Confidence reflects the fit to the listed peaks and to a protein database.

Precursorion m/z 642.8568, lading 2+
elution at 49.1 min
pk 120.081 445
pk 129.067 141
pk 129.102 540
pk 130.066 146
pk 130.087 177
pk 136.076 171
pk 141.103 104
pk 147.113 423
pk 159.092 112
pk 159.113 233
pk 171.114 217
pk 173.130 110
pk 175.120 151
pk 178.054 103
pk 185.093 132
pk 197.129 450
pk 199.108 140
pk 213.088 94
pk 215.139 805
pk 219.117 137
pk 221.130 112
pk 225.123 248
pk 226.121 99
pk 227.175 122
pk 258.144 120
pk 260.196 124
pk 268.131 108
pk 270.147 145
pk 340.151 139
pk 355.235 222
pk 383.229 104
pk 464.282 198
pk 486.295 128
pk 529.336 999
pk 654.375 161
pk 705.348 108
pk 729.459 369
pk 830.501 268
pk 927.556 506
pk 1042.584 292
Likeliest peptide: EIDPTSIPTAIK
Certainty: 99%
Mods: none; Formula: C57H97N13O20; Theoretical neutral mass: 1283.6973 Da; Precursor mass error: +1.4 ppm; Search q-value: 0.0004; Protein's organism: Homo sapiens; Neutral mass: 1283.699 Da; Order not fixed by the main ion series: E1-I2, S6-I7, P8-A10
Peak assignments: 129.102 = y1-H2O | 130.087 = y1-NH3 | 147.113 = y1 | 171.114 = internal PT-CO | 185.093 = internal DP-CO | 199.108 = internal PT | 213.088 = internal DP | 215.139 = a2 | 225.123 = b2-H2O | 260.196 = y2 | 270.147 = internal PTA | 340.151 = b3-H2O | 383.229 = internal IPTA | 464.282 = y9++ | 529.336 = y5 | 729.459 = y7 | 830.501 = y8 | 927.556 = y9 | 1042.584 = y10

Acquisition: The sample is from Homo sapiens. Experimental condition: strain: HEK293T; material: cell lysate; genotype: empty vector; extract: anti-Flag immunoprecipitation. Digestion of the proteins employed trypsin. Precursors were fragmented using HCD; instrument: LTQ Orbitrap.